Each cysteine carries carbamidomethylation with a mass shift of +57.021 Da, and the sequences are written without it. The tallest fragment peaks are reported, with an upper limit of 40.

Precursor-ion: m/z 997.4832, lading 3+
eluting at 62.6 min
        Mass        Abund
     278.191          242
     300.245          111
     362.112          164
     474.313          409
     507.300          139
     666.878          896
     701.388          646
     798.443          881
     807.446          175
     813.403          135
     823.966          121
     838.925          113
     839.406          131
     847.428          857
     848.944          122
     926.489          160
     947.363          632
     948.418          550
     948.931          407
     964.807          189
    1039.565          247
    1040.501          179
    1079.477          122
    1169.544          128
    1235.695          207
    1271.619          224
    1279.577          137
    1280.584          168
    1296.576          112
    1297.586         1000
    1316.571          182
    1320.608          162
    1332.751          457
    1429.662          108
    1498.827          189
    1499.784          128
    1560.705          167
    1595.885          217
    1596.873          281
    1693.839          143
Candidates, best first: {"AFK(+4)PEETSSNSDPPS(ph)PPVLNNSHPVPR(+6)": "90%"}
Modifications: a SILAC label on K3, phosphorylation on S15 and a heavy SILAC label on R27; Bonds covered: 8 of 26; Source protein: Zinc finger C3H1 domain-containing protein (ZFC3H1, O60293); Neutral mass: 2989.428 Da; Stretches of unproven order: A1-K3, P4-D12, P13-S15, P17-V18, N20-H23, P24-V25, P26-R27
Peak annotations:
- y2 +PR(+6), 278.191
- y4 +PV, 474.313
- y8, 926.489
- y9 +L, 1039.565
- y11 +PV, 1235.695
- y12 +P, 1332.751
- y12^2+, 666.878
- y15 +PPS(ph), 1693.839
- y15^2+, 847.428
- y24^2+, 1320.608
- b12, 1297.586
- y13-98^2+, 701.388
- y14-98, 1498.827
- y15-98, 1595.885
- y15-98^2+, 798.443
- y24-98^2+, 1271.619
- b12-18, 1279.577
- b15-98, 1560.705
- int PPS(ph), 362.112
- b12-18 iso1, 1280.584

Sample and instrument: Source species: Homo sapiens. Experimental condition: strain: Jurkat (CD22BBz CAR clone) co-incubated with NALM6; material: cells; time: 15 min co-incubation; extract: phosphopeptides (TiO2 and Fe-NTA enrichment); fraction: high pH fraction 5. Proteolytic enzyme: trypsin. Spectra were acquired by HCD fragmentation; the instrument was Q Exactive HF-X.